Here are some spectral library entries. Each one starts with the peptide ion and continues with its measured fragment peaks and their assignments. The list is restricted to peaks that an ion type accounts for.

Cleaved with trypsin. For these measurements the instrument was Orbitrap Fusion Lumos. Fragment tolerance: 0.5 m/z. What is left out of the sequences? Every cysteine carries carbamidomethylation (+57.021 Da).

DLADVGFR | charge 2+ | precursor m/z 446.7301
175.14 4 y1
201.13 56 a2
229.22 20 b2
300.22 2 b3
322.29 6 y2
379.23 14 y3
415.16 3 b4
416.02 1 b4 iso1
461.31 3 y4-NH3
478.33 45 y4
593.34 45 y5
664.43 100 y6
Reliability: 99%

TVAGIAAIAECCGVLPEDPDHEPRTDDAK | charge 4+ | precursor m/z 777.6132
173.21 11 a2
566.43 11 b7-H2O
584.42 12 b7
592.41 10 y10(2+)
641.01 33 y11(2+)
802.57 29 y7
811.64 100 y14(2+)
868.23 40 y15(2+)
914.53 35 b18(2+)
931.55 11 y8
946.31 32 y17(2+) or y26(3+)
1026.16 21 y18(2+)
1057.48 24 b11
1068.62 14 y9
1170.73 14 y20(2+)
1206.36 26 y21(2+)
1262.67 11 y22(2+) or y11-H2O
1280.70 30 y11
1621.84 10 y14
Reliability: 98%

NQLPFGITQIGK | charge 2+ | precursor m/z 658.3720
226.13 5 b2-NH3
243.15 28 b2
339.24 3 b3-NH3
356.23 16 b3
445.23 4 y4
480.93 7 y9(2+)
546.46 9 y5
640.25 14 b6-NH3
641.26 2 b6-NH3 iso1
716.48 8 y7
863.68 6 y8
942.66 4 y9-H2O
960.58 100 y9
1055.66 3 y10-H2O
1073.76 22 y10
Reliability: 99%

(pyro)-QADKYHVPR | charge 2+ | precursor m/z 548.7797
157.11 7 y1-H2O
175.11 24 y1
272.18 52 y2
336.32 11 y5(2+)
371.26 47 y3
400.42 50 y6(2+)
426.27 11 b4
508.36 99 y4
539.64 49 precursor-H2O(2+)
561.32 18 a5
571.32 37 b5-H2O
589.27 47 b5
671.36 100 y5
726.31 45 b6
807.48 6 b7-H2O
825.43 68 b7
914.52 5 y7
922.51 6 b8
Reliability: 99%

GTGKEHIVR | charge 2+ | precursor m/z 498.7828
175.19 8 y1
274.20 7 y2
326.17 7 b4-H2O
344.27 5 b4
387.19 22 y3
419.97 56 y7(2+)
470.59 34 y8(2+)
489.95 100 precursor-H2O(2+)
524.41 45 y4
610.39 6 b6
635.37 7 y5-H2O
653.39 69 y5
723.52 6 b7
781.57 8 y6
822.57 13 b8
838.52 38 y7
Reliability: 99%

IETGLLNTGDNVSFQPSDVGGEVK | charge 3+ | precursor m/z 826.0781
243.20 8 b2
375.24 3 y3
383.28 3 b4-H2O
444.38 8 y9(2+)
489.29 7 y5
496.37 3 b5-H2O
514.41 5 b5
588.49 9 y6
627.51 6 b6
628.66 3 b6 iso1
703.50 9 y7
741.47 8 b7
790.47 12 y8
842.52 3 b8
868.47 2 y17(2+)
869.51 5 y9-H2O
881.55 3 b9-H2O
887.49 100 y9
998.61 19 y10-NH3
1014.55 3 b10
1015.65 11 y10
1128.64 8 b11
1162.69 11 y11
1227.67 5 b12
1249.66 21 y12
1296.70 11 b13-H2O
1314.79 2 b13
Reliability: 99%